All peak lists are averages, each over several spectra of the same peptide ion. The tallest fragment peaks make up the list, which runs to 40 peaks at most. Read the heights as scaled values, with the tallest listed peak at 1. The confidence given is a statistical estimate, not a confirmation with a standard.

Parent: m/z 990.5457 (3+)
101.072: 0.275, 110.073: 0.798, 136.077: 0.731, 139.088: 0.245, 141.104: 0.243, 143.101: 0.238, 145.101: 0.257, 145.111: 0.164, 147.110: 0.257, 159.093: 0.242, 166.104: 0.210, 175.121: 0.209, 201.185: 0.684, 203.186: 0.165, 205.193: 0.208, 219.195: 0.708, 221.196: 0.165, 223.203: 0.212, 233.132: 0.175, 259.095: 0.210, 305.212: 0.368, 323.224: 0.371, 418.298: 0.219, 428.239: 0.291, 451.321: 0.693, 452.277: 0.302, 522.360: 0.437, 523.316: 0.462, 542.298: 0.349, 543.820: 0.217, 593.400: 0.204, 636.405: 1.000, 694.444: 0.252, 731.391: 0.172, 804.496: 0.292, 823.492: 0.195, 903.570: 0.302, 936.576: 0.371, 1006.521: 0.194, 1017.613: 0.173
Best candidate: [iTRAQ8plex]-FALPAVNC[Carbamidomethyl]VGTDSINAVLETAAK[iTRAQ8plex] (confident, 99%)
Monoisotopic mass: 2968.6153 Da | Protein: Fructose-bisphosphate aldolase class 2 (fbaA, P0AB71) | Position in protein: 30-52 | Protein's organism: Escherichia coli
Matched peaks:
- b3, 636.41
- y1, 451.32
- b2, 523.32
- y2, 522.36
- y6, 936.58
- whole tag, 305.21
- b1, 452.28
- b6, 903.57
- b5, 804.50
- y4, 694.44
- y3, 593.40
- y5, 823.49
- b7, 1017.61

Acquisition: Source organism: Escherichia coli. The spectra were recorded with HCD fragmentation.